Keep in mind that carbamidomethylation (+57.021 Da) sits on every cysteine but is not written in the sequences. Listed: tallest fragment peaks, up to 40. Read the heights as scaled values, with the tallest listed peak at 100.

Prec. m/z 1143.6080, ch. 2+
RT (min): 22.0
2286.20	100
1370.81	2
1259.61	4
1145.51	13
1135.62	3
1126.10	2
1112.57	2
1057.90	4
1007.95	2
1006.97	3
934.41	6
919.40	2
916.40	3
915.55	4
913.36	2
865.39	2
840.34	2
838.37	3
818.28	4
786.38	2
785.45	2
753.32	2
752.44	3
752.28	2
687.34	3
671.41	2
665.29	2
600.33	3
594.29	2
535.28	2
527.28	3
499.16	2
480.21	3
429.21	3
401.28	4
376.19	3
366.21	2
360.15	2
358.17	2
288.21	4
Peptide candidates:
1. TGAEQISTMQVLENGQVVLIR: possible, 60%
Interpreted peaks:
288.21,y2+
401.28,y3+
687.34,b7+
1259.61,b12+
2286.20,precursor+

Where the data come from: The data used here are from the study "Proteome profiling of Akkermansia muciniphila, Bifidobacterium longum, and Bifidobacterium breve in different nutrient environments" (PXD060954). The sample was sourced from Akkermansia muciniphila ATCC BAA-835. Sample details: strain: ATCC BAA-835; treatment: monoculture; medium: BHI base medium; material: cell pellet; time: 24 h. Digestion of the proteins employed trypsin. The instrument was timsTOF Pro.